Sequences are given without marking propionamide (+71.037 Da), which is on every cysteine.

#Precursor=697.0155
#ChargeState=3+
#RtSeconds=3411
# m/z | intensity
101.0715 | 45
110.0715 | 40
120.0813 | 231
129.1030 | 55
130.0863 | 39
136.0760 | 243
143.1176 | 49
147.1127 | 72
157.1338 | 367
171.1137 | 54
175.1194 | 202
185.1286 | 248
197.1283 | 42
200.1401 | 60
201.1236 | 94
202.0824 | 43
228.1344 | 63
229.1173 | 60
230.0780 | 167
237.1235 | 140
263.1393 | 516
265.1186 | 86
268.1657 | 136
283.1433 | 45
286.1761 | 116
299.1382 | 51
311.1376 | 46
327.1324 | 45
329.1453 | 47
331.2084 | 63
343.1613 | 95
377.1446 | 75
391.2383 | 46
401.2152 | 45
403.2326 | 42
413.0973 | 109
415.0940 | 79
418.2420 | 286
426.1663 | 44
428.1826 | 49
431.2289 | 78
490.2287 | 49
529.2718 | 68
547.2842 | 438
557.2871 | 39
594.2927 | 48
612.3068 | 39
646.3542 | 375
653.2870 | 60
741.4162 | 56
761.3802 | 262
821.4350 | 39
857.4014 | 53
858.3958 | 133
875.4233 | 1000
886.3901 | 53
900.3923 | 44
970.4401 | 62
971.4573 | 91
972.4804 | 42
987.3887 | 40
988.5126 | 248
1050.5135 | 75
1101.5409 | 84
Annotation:
175.1194	y1
331.2084	y3
418.2420	y4
547.2842	y5
646.3542	y6
761.3802	y7
875.4233	y8
988.5126	y9
185.1286	b2
286.1761	b3
612.3068	b5
401.2152	y4-NH3
529.2718	y5-H2O
858.3958	y8-NH3
268.1657	b3-H2O
431.2289	b4-H2O
594.2927	b5-H2O
970.4401	b8-H2O
157.1338	a2
200.1401	internal NL-CO
201.1236	internal VE-CO
202.0824	internal DN-CO
228.1344	internal NL
229.1173	internal VE
230.0780	internal DN
237.1235	internal TY-CO
265.1186	internal TY
283.1433	internal YF-CO
299.1382	internal YY-CO
311.1376	internal YF
327.1324	internal YY
329.1453	internal NDV
343.1613	internal DNL
377.1446	internal FDN
426.1663	internal YFD
428.1826	internal TYY
490.2287	internal FDNL
120.0813	Imm-F
136.0760	Imm-Y
Hits: {"ALTYYFDNLINDVESGVR": "firm, 99%"}
PTMs: none
Elemental formula: C94H141N23O31
Intensity explained: 76%
Backbone bonds with an ion: 11 of 17
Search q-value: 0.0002
Neutral mass: 2088.025 Da
Residues whose order the peaks leave open: A1-L2, F6-L9, G16-V17

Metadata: Proteins were proteolysed with trypsin. The measurements were made on Q Exactive.